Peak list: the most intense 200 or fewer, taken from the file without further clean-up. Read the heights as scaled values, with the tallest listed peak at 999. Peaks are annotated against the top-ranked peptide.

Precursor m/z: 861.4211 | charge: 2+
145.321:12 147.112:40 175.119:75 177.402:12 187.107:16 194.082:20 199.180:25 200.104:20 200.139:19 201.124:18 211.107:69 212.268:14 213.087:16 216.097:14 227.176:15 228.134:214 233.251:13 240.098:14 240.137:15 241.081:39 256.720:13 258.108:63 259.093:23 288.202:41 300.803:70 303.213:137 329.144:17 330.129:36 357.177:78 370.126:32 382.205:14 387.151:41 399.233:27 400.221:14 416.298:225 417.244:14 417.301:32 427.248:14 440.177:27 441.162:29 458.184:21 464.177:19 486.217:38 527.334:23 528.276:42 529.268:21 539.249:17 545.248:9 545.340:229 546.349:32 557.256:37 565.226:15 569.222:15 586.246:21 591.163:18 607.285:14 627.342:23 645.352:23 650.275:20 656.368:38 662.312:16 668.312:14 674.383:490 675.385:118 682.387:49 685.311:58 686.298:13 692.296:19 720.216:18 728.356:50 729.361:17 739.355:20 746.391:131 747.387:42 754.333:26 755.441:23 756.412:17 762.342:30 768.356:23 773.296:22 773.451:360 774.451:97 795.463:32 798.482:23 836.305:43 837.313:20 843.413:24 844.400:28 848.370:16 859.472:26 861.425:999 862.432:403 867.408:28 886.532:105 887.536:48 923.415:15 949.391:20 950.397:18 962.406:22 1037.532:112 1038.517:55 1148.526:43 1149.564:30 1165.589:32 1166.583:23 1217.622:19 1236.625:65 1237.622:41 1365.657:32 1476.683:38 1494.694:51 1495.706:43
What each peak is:
147.112 y1
303.213 y2
416.298 y3
545.340 y4
674.383 y5
773.451 y6
886.532 y7
1037.532 y8
1165.589 y9
1236.625 y10
1365.657 y11
1494.694 y12
228.134 b2
357.177 b3
486.217 b4
557.256 b5
685.311 b6
836.305 b7
949.391 b8
527.334 y4-H2O
656.368 y5-H2O
755.441 y6-H2O
1476.683 y12-H2O
211.107 b2-NH3
539.249 b5-H2O
200.139 a2
861.425 precursor++
200.104 AQ internal
240.098 QE-H2O internal
241.081 EE-H2O internal
258.108 QE internal
259.093 EE internal
329.144 EAQ internal
330.129 EEA internal
387.151 QEE internal
399.233 ELR internal
458.184 QEEA internal
464.177 AQC[Trioxidation]L internal
528.276 EELR internal
417.301 y3 iso1
675.385 y5 iso1
774.451 y6 iso1
837.313 b7 iso1
887.536 y7 iso1
950.397 b8 iso1
1166.583 y9 iso1
1237.622 y10 iso1
1495.706 y12 iso1
Best hit: VQEEAQC[Trioxidation]LVEELRK
ID confidence: 0.90
Alternative assignments: none
Monoisotopic mass: 1720.8302 Da; Precursor error: -1.5 ppm; Bonds covered: 12 of 13; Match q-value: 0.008

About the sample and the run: The specimen is from Rattus norvegicus. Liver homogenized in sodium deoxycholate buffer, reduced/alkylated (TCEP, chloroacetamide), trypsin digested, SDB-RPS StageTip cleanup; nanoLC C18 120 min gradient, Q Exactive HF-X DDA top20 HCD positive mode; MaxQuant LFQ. Sample conditions: strain: Sprague-Dawley; material: liver; treatment: disulfiram; dose: 100 mg/kg body weight; medium: standard diet; time: 12 weeks. Enzyme used for proteolysis: trypsin. Spectra were acquired by HCD fragmentation.